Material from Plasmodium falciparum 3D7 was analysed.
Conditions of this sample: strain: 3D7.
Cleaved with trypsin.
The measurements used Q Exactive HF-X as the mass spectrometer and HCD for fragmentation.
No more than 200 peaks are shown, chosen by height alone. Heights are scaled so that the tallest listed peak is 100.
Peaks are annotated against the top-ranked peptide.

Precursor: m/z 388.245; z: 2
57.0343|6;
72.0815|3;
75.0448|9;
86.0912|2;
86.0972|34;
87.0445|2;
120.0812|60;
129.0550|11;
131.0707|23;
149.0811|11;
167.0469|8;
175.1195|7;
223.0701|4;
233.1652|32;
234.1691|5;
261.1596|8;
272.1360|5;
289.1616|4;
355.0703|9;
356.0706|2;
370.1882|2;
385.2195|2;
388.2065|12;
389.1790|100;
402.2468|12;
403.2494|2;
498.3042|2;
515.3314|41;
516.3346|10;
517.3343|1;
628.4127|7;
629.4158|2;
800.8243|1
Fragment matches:
175.1195	y1 +R
289.1616	y3 +GG
402.2468	y4 +L
515.3314	y5 +I
261.1596	b2 +IF
272.1360	y3-NH3
385.2195	y4-NH3
498.3042	y5-NH3
233.1652	a2
86.0972	L/I immonium
120.0812	F immonium
234.1691	a2 M+1
403.2494	y4 M+1
516.3346	y5 M+1
517.3343	y5 M+2
Plausible peptides:
1. IFILGGR: confident, 98%
Molecular formula: C37H62N10O8; Calculated monoisotopic mass: 774.4752 Da; Intensity explained: 51%; Backbone bonds with an ion: 4 of 6; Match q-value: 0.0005; Protein match: Serine/threonine-protein phosphatase (PF3D7_1466100, Q8IKH5); Protein positions: 261-267; Precursor neutral mass: 774.475 Da